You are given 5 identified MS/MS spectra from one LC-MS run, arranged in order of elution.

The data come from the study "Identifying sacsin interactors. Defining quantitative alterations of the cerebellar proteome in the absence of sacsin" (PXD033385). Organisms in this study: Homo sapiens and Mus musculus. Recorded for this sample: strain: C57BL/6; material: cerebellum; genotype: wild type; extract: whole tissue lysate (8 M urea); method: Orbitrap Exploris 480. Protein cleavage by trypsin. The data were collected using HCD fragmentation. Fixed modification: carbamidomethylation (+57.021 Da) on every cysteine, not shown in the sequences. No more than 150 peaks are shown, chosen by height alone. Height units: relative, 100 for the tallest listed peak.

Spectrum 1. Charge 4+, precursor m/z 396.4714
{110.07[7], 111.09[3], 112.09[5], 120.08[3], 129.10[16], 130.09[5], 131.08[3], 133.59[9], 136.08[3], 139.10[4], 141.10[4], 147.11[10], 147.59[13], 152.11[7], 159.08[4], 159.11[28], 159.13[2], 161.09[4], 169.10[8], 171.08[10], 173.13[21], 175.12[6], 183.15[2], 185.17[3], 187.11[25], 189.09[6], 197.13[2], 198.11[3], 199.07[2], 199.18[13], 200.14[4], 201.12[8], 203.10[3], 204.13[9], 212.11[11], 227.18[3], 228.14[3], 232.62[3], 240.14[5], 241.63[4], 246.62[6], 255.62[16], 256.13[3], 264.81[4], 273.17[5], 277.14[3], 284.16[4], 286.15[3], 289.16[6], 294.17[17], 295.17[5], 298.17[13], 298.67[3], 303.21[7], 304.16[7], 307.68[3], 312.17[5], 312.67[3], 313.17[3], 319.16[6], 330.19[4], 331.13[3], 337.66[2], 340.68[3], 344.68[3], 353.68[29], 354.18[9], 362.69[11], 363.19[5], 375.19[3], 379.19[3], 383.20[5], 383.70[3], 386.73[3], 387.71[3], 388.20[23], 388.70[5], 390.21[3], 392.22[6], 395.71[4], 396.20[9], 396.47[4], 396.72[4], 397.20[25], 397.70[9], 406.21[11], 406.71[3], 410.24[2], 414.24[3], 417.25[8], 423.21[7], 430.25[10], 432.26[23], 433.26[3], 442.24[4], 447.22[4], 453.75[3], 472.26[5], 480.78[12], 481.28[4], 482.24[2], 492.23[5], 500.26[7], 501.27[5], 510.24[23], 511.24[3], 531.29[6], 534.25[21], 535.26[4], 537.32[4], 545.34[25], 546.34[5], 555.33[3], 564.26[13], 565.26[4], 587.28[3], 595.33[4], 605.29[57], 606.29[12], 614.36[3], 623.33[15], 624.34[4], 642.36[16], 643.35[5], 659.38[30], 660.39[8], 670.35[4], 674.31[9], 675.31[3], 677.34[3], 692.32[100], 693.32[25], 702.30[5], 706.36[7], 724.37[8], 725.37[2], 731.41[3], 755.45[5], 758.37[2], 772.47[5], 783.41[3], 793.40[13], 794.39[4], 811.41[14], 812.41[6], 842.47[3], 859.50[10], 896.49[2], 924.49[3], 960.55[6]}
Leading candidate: RHESLTSLNLERK, probability 99%
Calculated monoisotopic mass: 1581.8587 Da
Error: -1.4 ppm
Matched intensity: 48%
Residues whose order the peaks leave open: R1-H2
Assignments:
y1 147.11
y2 303.21
y2(2+) 152.11
y3 432.26
y4 545.34
y4(2+) 273.17
y5 659.38
y5(2+) 330.19
y6 772.47
y6(2+) 386.73
y7 859.50
y7(2+) 430.25
y8 960.55
y8(2+) 480.78
y9(2+) 537.32
b2 294.17
b2(2+) 147.59
b3 423.21
b3(2+) 212.11
b4 510.24
b4(2+) 255.62
b5 623.33
b5(2+) 312.17
b6 724.37
b6(2+) 362.69
b7 811.41
b7(2+) 406.21
b8 924.49
y1-18 129.10
y1-17 130.09
y3-18 414.24
y5-17 642.36
y6-17 755.45
y7-17 842.47
y8-17(2+) 472.26
b2-17 277.14
b3-18(2+) 203.10
b4-18 492.23
b4-18(2+) 246.62
b6-18 706.36
b6-18(2+) 353.68
b7-18 793.40
b8-18(2+) 453.75
a5 595.33
a7 783.41
a8 896.49
precursor-17(4+) 392.22
precursor(4+) 396.47
internal TS-28 161.09
internal TS-18 171.08
internal SL-28 173.13
internal TS 189.09
internal LN-28 200.14
internal SL 201.12
internal LN 228.14
internal ER 286.15
imm(H) 110.07
imm(R-17) 112.09
b4(2+) isotope 256.13
b2 isotope 295.17
b5(2+) isotope 312.67
b6-18(2+) isotope 354.18
b6(2+) isotope 363.19
precursor(4+) isotope 396.72
b7(2+) isotope 406.71
y3 isotope 433.26
y8(2+) isotope 481.28
b4 isotope 511.24
y4 isotope 546.34
y5 isotope 660.39
b6 isotope 725.37
b7 isotope 812.41

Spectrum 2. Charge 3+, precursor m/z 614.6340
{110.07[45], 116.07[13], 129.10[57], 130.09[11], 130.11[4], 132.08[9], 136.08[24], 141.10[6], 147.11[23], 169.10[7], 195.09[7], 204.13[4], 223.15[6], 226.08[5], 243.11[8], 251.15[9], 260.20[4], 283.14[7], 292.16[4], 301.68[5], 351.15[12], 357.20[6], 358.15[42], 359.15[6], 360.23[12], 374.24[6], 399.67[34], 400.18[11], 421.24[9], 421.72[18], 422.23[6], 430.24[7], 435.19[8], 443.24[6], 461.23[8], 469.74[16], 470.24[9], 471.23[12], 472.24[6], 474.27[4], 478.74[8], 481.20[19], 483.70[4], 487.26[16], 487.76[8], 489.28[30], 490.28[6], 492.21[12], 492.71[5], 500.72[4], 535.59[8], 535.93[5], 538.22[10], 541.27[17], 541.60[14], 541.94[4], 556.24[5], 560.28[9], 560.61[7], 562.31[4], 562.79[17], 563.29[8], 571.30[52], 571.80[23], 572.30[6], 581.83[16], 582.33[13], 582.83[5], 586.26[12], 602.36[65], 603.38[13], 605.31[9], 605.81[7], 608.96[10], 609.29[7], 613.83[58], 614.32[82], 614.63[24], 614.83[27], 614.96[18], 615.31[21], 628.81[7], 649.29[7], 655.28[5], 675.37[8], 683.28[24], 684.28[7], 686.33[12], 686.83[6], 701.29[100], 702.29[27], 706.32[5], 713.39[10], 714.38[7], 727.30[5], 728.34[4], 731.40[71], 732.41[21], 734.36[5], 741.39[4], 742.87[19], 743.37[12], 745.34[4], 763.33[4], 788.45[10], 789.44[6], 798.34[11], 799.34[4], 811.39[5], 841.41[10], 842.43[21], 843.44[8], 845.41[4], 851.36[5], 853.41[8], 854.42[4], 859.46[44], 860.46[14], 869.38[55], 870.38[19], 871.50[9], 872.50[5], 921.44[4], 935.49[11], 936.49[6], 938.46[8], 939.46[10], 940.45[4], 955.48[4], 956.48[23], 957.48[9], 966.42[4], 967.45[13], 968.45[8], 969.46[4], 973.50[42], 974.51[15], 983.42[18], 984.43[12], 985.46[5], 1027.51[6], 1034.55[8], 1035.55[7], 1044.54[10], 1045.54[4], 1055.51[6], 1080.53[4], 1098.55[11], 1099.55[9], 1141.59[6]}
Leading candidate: (-17.03)-QAASSQEPSELEELRGK, probability 90%
Calculated monoisotopic mass: 1840.8803 Da
Error: -0.1 ppm
Matched intensity: 20%
Residues whose order the peaks leave open: Q1-Q6, E7-L11, E13-L14
Assignments:
y1 147.11
y2 204.13
y3 360.23
y5 602.36
y5(2+) 301.68
y6 731.40
b6 556.24
y1-18 129.10
y1-17 130.09
y6-18 713.39
y6-17 714.38
y6-18(2+) 357.20
y13-17(2+) 742.87
b6-18 538.22
b9-18 851.36
precursor-17(3+) 608.96
precursor(3+) 614.63
y1-18 isotope 130.11
precursor-17(3+) isotope 609.29
precursor(3+) isotope 614.96
y6 isotope 732.41
y13-17(2+) isotope 743.37

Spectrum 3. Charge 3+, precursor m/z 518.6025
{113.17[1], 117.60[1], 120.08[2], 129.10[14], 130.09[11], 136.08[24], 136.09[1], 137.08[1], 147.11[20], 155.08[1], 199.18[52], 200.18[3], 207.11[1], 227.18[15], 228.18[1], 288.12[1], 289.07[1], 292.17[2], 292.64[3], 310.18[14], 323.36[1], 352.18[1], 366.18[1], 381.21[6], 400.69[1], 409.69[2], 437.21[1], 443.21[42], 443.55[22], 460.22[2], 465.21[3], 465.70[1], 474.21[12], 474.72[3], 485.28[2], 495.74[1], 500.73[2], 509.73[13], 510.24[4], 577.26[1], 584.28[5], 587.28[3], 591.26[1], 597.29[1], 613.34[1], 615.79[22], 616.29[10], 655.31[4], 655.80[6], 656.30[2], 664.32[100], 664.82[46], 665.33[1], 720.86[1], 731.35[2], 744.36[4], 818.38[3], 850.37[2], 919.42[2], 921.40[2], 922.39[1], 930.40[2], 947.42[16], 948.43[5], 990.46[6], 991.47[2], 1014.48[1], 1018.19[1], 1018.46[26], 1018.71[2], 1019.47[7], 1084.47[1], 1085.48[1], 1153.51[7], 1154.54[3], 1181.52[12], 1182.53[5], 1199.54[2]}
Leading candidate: IIPGSRADFSEAYK, probability 99%
Calculated monoisotopic mass: 1552.7886 Da
Error: -1.9 ppm
Matched intensity: 72%
Residues whose order the peaks leave open: S5-D8, S10-E11
Assignments:
y1 147.11
y2 310.18
y3 381.21
y5 597.29
y6 744.36
y10(2+) 587.28
y11(2+) 615.79
y12(2+) 664.32
y12(3+) 443.21
y13(2+) 720.86
b2 227.18
y1-18 129.10
y1-17 130.09
y2-18 292.17
y12-18(2+) 655.31
y12-17(2+) 655.80
a2 199.18
internal PG 155.08
internal SEA 288.12
internal PGSRAD 584.28
imm(F) 120.08
imm(Y) 136.08
imm(Y) isotope 137.08
a2 isotope 200.18
b2 isotope 228.18
y12(3+) isotope 443.55
y11(2+) isotope 616.29
y12-17(2+) isotope 656.30
y12(2+) isotope 664.82

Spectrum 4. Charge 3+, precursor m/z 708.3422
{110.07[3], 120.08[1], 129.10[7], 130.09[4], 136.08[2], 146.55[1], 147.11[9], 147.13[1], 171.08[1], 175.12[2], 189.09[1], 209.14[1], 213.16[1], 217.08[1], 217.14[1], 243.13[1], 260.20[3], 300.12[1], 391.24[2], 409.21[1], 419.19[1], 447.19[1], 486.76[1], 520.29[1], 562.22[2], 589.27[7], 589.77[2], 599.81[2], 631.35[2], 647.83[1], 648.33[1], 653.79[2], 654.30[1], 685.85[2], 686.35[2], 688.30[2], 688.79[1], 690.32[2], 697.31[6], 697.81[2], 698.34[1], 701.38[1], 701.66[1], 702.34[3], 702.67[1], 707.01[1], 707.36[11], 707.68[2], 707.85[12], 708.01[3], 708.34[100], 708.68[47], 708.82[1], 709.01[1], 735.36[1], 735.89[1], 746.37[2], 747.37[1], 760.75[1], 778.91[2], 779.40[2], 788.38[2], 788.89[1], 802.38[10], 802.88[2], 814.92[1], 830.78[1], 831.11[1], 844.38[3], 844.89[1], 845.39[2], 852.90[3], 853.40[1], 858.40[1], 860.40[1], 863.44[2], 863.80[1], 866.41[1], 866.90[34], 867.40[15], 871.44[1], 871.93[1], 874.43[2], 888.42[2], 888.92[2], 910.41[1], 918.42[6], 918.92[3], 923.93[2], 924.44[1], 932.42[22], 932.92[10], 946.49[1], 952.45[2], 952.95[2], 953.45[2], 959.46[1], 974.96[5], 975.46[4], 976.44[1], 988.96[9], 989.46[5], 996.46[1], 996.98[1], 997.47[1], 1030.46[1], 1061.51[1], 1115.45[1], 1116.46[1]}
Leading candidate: STAFRGDRGNDESPIEMIK, probability 99%
Calculated monoisotopic mass: 2122.0113 Da
Error: -3.1 ppm
Matched intensity: 71%
Residues whose order the peaks leave open: S1-T2, A3-N10, P14-I15
Assignments:
y1 147.11
y2 260.20
y3 391.24
y8 946.49
y9 1061.51
b2 189.09
b11(2+) 589.27
b12(2+) 653.79
b13(2+) 697.31
b15(2+) 802.38
b16(2+) 866.90
b17(2+) 932.42
b18(2+) 988.96
y1-18 129.10
y1-17 130.09
y16-17(2+) 923.93
y17-17(2+) 959.46
b2-18 171.08
b13-18(2+) 688.30
b13-17(2+) 688.79
precursor-18(3+) 702.34
precursor(3+) 708.34
internal ES 217.08
internal IE 243.13
imm(F) 120.08
b11(2+) isotope 589.77
b13(2+) isotope 697.81
precursor-18(3+) isotope 702.67
precursor(3+) isotope 708.68
precursor(3+) 2nd isotope 709.01
b15(2+) isotope 802.88
b16(2+) isotope 867.40
y16-17(2+) isotope 924.44
b17(2+) isotope 932.92
b18(2+) isotope 989.46

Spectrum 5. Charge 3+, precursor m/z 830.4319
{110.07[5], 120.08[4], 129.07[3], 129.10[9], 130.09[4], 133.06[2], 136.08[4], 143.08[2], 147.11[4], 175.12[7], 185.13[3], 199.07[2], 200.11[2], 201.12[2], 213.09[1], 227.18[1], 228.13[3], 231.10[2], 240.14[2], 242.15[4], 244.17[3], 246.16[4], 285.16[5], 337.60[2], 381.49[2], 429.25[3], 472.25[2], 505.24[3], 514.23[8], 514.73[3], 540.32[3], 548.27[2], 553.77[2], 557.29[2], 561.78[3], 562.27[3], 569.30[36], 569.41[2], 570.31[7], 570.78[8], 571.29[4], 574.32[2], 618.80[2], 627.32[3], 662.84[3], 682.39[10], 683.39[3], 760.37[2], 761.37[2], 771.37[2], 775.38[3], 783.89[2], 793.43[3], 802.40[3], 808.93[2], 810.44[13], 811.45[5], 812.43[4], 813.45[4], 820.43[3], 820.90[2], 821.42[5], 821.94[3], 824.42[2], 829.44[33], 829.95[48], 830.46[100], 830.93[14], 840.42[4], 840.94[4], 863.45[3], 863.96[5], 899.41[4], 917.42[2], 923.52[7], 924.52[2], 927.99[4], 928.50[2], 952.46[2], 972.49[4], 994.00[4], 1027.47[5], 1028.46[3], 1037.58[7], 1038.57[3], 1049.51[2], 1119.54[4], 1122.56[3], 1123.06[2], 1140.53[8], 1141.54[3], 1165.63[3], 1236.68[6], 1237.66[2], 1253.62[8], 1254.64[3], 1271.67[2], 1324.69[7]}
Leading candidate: EENNRQQQLLAQNLQLPPEAR, probability 99%
Calculated monoisotopic mass: 2488.2782 Da
Error: -1.8 ppm
Matched intensity: 38%
Residues whose order the peaks leave open: E1-Q7, P18-E19
Assignments:
y1 175.12
y2 246.16
y4 472.25
y5 569.30
y5(2+) 285.16
y6 682.39
y7 810.44
y8 923.52
y9 1037.58
y10 1165.63
y11 1236.68
b7 899.41
b8 1027.47
b8(2+) 514.23
b9 1140.53
b9(2+) 570.78
b10 1253.62
b10(2+) 627.32
b11 1324.69
b11(2+) 662.84
b13(2+) 783.89
b14(2+) 840.42
b19(2+) 1122.56
y7-17 793.43
y10-18(2+) 574.32
b8-18(2+) 505.24
b9-18(2+) 561.78
b9-17(2+) 562.27
b10-17(2+) 618.80
b13-17(2+) 775.38
a2 231.10
precursor-18(3+) 824.42
internal LA 185.13
internal AQ 200.11
internal LL 227.18
internal NL 228.13
internal QL 242.15
b8(2+) isotope 514.73
y6 isotope 683.39
y7 isotope 811.45
y8 isotope 924.52
b19(2+) isotope 1123.06
b9 isotope 1141.54